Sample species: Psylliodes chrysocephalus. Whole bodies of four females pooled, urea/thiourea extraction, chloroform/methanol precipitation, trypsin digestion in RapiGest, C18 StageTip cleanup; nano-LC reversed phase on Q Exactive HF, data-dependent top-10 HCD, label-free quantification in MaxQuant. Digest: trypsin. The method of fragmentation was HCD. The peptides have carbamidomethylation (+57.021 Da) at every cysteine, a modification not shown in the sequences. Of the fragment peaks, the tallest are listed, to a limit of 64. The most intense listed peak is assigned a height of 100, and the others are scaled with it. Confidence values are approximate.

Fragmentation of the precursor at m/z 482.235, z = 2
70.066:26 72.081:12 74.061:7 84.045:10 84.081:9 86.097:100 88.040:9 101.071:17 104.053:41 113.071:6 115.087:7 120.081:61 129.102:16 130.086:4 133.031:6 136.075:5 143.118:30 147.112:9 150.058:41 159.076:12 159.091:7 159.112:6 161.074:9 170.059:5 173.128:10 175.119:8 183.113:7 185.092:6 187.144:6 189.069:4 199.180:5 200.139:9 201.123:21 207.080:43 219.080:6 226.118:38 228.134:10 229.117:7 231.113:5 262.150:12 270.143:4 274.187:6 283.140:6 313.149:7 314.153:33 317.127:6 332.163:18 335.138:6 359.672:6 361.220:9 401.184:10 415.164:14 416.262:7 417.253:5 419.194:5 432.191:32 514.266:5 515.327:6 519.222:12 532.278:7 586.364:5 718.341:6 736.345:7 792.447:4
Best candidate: LSMLSPQGM (prob. 99%)
PTMs: none; Theoretical neutral mass: 962.4565 Da; Matched intensity: 59%; Bond coverage: 7 of 8; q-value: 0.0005; Protein: Fatty acid synthase (PSYICH_LOCUS15116, A0A9P0DBQ1); Position in protein: 219-227; Taxon: Psylliodes chrysocephalus; Neutral mass: 962.455 Da
Fragment annotation: 70.066 immonium P, 84.045 immonium Q-NH3, 86.097 immonium L/I, 101.071 immonium Q, 104.053 immonium M, 150.058 y1, 173.128 a2, 183.113 b2-H2O, 185.092 int SP, 189.069 y2-H2O, 201.123 b2, 207.080 y2, 219.080 int SM, 226.118 int PQ, 283.140 int PQG, 313.149 int SPQ, 314.153 b3-H2O, 317.127 y3-H2O, 332.163 b3, 335.138 y3, 415.164 y4-NH3, 419.194 int SMLS, 432.191 y4, 514.266 b5-H2O, 519.222 y5, 532.278 b5